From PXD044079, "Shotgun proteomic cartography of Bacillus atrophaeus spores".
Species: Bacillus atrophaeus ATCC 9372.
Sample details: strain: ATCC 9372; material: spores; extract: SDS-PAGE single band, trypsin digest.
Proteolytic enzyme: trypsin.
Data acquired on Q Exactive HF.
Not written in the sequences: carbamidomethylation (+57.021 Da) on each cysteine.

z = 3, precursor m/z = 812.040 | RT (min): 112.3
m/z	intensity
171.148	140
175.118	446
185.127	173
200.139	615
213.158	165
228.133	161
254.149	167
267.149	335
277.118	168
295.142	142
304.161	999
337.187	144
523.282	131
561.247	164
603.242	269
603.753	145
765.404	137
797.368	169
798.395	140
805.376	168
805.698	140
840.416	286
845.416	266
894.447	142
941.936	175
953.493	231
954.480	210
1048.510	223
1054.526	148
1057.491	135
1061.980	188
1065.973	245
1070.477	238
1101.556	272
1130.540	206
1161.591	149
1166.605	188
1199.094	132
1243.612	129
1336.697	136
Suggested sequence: FFEEICLLDQPFVKNPDER and a calcium ion in place of two protons (+37.947 Da), position not fixed by the fragments - 35%
What each peak is: 175.118 (y1), 267.149 (a2), 295.142 (b2), 304.161 (y2), 840.416 (y7-NH3), 1061.980 (y17-NH3^2+), 1065.973 (b17^2+), 1070.477 (y17^2+), 1101.556 (y9)